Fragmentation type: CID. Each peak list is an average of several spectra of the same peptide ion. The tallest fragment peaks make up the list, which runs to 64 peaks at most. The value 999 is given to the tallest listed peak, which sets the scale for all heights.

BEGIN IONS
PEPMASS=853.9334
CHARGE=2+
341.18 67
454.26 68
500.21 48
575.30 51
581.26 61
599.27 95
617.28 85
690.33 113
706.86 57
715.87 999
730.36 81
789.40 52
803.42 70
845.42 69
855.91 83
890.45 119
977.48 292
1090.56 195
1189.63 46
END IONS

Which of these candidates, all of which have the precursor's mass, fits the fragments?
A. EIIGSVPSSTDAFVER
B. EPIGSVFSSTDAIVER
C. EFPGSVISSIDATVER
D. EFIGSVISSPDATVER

Option C, EFPGSVISSIDATVER. Matched b and y ions by option: 1 for A, 5 for B, 11 for C and 4 for D.

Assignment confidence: almost certain, 99%
Marked peaks: {"341.18": "PGSV internal", "454.26": "PGSVI internal", "500.21": "b5-H2O", "575.30": "y5", "599.27": "b6-H2O", "617.28": "b6", "690.33": "y6", "706.86": "y14-H2O²⁺", "715.87": "y14²⁺", "730.36": "b7", "789.40": "y15²⁺", "803.42": "y7", "890.45": "y8", "977.48": "y9", "1090.56": "y10", "1189.63": "y11"}